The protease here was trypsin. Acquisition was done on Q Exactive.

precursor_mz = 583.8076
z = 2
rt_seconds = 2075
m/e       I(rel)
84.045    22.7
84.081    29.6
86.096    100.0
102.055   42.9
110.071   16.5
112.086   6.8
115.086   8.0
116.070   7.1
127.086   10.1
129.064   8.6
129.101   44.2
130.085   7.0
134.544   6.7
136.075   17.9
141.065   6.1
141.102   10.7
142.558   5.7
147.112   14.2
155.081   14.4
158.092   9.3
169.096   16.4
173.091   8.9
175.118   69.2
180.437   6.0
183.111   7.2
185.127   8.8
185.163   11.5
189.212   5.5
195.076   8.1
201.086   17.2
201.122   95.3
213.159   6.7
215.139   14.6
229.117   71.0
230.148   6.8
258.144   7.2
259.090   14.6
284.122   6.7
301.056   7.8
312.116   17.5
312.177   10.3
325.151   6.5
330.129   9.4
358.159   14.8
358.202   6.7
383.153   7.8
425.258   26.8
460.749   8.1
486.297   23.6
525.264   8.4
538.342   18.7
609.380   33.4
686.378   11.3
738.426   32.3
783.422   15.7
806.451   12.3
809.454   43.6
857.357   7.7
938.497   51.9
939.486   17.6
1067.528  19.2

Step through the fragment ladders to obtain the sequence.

Precursor neutral mass is 1165.601 Da (m/z 583.8076, charge state 2+).

Start at 19.018 (water plus a proton) and follow the y series from the C-terminus:
y1 175.118: +156.100 = R
y2 312.177: +137.059 = H
y3 425.258: +113.081 = L/I
y4 538.342: +113.084 = L/I
y5 609.380: +71.038 = A
y6 738.426: +129.046 = E
y7 809.454: +71.028 = A
y8 938.497: +129.043 = E
y9 1067.528: +129.031 = E
What remains between the final y ion and the whole peptide (MH+)? 99.08 = V

Series: b; read from: N-terminus; start: a proton (1.007):
b2 229.117: +228.110 = maybe D + L/I, or E + V, or M + P; order not shown
b3 358.159: +129.042 = E

The matched sequence, VEEAEALLHR, has a theoretical mass of 1165.609 Da. Caveat: nothing in these steps tells L from I.

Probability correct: 99%
What each peak is: 86.096 is L/I immonium; 201.122 is a2; 229.117 is b2; 175.118 is y1; 938.497 is y8; 809.454 is y7; 102.055 is E immonium; 609.380 is y5; 738.426 is y6; 425.258 is y3; 84.045 is E-H2O immonium; 1067.528 is y9; 538.342 is y4; 312.116 is int. EEA-H2O; 201.086 is int. EA; 110.071 is H immonium; 358.159 is b3; 259.090 is int. EE; 312.177 is y2; 330.129 is int. EEA; 158.092 is y1-NH3; 173.091 is int. EA-CO; 185.127 is int. AL; 525.264 is y9-H2O^2; 460.749 is y8-H2O^2; 112.086 is R-NH3 immonium